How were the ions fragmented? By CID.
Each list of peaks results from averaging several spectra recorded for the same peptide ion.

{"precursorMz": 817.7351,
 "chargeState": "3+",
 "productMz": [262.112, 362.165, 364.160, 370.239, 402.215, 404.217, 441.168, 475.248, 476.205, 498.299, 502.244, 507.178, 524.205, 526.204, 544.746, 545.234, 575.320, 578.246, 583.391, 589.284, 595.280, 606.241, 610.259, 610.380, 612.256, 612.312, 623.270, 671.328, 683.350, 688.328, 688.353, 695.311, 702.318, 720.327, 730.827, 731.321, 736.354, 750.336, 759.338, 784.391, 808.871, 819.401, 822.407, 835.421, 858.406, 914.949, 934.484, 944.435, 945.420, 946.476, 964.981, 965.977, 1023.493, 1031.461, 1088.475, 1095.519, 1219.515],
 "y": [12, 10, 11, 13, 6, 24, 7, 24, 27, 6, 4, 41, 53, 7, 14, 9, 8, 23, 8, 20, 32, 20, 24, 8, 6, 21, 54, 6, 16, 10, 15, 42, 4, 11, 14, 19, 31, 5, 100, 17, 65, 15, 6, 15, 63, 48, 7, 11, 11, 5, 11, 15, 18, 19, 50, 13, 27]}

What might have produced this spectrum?
FNFDVIVVGAGIMGSC(+57.02)TAHAAASR, 99%

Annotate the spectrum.
262.112 b2, 362.165 int FDV, 404.217 y4, 475.248 y5, 476.205 int NFDV, 507.178 b4-NH3, 524.205 b4, 544.746 y11^2+, 595.280 y6-NH3, 606.241 b5-NH3, 610.259 y12^2+, 612.312 y6, 623.270 b5, 683.350 y7, 695.311 y14^2+, 730.827 y15^2+, 731.321 y15^2+ 13C, 736.354 b6, 750.336 y16-H2O^2+, 759.338 y16^2+, 784.391 y8, 808.871 y17^2+, 835.421 b7, 858.406 y18^2+, 914.949 y19^2+, 934.484 b8, 944.435 y9, 1031.461 y10, 1088.475 y11, 1095.519 b22^2+, 1219.515 y12